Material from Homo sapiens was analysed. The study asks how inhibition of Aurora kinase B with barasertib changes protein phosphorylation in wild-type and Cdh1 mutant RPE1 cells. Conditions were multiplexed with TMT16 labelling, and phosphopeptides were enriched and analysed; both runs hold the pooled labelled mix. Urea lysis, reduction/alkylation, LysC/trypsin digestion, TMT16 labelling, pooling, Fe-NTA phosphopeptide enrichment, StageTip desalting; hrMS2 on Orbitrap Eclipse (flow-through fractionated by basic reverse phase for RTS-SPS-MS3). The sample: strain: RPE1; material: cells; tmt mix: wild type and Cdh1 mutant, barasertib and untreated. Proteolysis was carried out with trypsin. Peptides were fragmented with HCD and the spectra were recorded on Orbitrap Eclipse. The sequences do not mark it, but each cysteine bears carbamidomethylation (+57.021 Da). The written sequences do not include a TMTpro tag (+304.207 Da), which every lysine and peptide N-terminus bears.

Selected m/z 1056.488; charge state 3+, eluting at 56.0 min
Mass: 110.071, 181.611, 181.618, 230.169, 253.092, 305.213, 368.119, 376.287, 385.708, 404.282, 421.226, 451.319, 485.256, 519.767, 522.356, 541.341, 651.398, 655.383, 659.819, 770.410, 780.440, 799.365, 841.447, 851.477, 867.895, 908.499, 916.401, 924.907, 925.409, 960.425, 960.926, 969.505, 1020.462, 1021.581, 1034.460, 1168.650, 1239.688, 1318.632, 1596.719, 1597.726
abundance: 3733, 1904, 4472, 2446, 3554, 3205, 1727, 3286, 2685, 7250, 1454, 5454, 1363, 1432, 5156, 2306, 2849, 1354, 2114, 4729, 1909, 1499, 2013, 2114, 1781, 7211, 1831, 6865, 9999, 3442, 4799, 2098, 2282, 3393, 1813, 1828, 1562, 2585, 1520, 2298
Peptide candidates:
1. VHNDAQSFDY(ph)DHDAFLGAEEAK [highly likely, 85%]
2. VHNDAQS(ph)FDYDHDAFLGAEEAK [less likely, 15%]
Too few site-determining ions to place the modification firmly.
Modified residues: phosphorylation on Y10 | Formula: C124[13C]14H202N31[15N]4O48P | Calculated mass: 3166.4530 Da | Organism: Homo sapiens
Explained peaks for the first candidate: 404.282: b1; 908.499: y6; 451.319: y1; 522.356: y2; 770.410: b4; 110.071: imm(H); 253.092: internal-DH; 1021.581: y7; 376.287: a1; 305.213: cleaved tag; 651.398: y3; 385.708: b4^2+; 1318.632: b9; 541.341: b2; 659.819: b9^2+; 851.477: y5; 969.505: b6; 841.447: b5; 780.440: y4; 1168.650: y8; 368.119: internal-DHD; 1239.688: y9; 421.226: b5^2+; 519.767: b7-H2O^2+; 485.256: b6^2+; 655.383: b3